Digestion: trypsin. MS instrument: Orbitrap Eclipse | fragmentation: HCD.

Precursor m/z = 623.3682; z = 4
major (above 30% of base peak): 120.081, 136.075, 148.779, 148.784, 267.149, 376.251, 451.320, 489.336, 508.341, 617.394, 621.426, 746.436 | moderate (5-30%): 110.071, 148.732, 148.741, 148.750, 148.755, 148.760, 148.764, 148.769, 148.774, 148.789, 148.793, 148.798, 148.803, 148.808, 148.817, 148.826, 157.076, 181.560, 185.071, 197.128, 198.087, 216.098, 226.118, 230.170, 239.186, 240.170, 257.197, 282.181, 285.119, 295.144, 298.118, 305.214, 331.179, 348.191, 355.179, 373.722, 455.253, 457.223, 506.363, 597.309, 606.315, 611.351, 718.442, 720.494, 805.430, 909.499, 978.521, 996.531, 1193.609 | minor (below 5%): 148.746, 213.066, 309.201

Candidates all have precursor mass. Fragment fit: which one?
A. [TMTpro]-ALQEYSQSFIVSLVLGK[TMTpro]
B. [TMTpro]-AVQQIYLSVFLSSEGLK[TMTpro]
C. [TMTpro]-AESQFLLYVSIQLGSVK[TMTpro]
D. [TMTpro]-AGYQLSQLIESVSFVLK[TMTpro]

The answer is A, [TMTpro]-ALQEYSQSFIVSLVLGK[TMTpro]. The matched b and y ions number 10 for A, 3 for B, 2 for C and 2 for D.

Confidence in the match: high, 99%
Annotation: 120.081 is imm F, 136.075 is imm Y, 198.087 is internal SQ-H2O, 216.098 is internal SQ, 305.214 is cleaved tag, 348.191 is internal SFI, 376.251 is b1, 451.320 is y1, 489.336 is b2, 508.341 is y2, 617.394 is b3, 621.426 is y3, 718.442 is a4, 720.494 is y4, 746.436 is b4, 909.499 is b5, 978.521 is b6-H2O, 996.531 is b6, 1193.609 is b8-H2O